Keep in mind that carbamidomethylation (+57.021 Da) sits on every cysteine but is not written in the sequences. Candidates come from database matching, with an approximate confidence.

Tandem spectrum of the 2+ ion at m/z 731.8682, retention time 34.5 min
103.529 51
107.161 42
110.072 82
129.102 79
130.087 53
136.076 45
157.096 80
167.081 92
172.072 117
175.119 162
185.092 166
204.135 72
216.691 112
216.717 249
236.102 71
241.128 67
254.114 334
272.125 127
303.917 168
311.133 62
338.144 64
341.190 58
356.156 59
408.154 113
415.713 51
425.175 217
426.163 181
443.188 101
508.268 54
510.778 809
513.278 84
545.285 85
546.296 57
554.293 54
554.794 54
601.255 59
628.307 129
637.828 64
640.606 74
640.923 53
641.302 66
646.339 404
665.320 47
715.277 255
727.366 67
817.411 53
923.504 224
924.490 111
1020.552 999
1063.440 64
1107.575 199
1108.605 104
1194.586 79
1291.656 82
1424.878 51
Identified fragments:
| m/z | ion |
|---|---|
| 204.14 | y2 +GK |
| 341.19 | y3 +H |
| 513.28 | y5 +TA |
| 628.31 | y6 +D |
| 727.37 | y7 +V |
| 923.50 | y9 +PV |
| 1020.55 | y10 +P |
| 510.78 | y10²⁺ |
| 1107.58 | y11 +S |
| 554.29 | y11²⁺ |
| 1291.66 | y13 +PS |
| 646.34 | y13²⁺ |
| 172.07 | b2 +GN |
| 356.16 | b4 +PS |
| 443.19 | b5 +S |
| 129.10 | y1-H2O |
| 130.09 | y1-NH3 |
| 545.29 | y11-H2O²⁺ |
| 637.83 | y13-NH3²⁺ |
| 338.14 | b4-H2O |
| 425.18 | b5-H2O |
| 426.16 | b5-NH3 |
| 817.41 | b9-H2O |
| 241.13 | a3 |
| 157.10 | int. PS-CO |
| 167.08 | int. PS-H2O |
| 185.09 | int. PS |
| 254.11 | int. PSS-H2O |
| 272.13 | int. PSS |
| 110.07 | immonium H |
| 554.79 | y11²⁺ iso1 |
Proposed peptides:
#1 GNPSSPPVVDTAHGK, probability 99%
Modified residues: none
Molecular formula: C62H99N19O22
Calculated monoisotopic mass: 1461.7212 Da
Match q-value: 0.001
Observed mass: 1461.722 Da
Stretches of unproven order: G1-N2, P3-S4, P7-V8, T11-A12, G14-K15

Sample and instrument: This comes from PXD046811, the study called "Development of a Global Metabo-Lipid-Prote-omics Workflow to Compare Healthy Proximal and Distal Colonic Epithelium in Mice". The sample was taken from Mus musculus. Sample details: genotype: wild type; health: healthy. Digested with trypsin. Mass spectrometer: Q Exactive HF-X. Fragmentation method: HCD.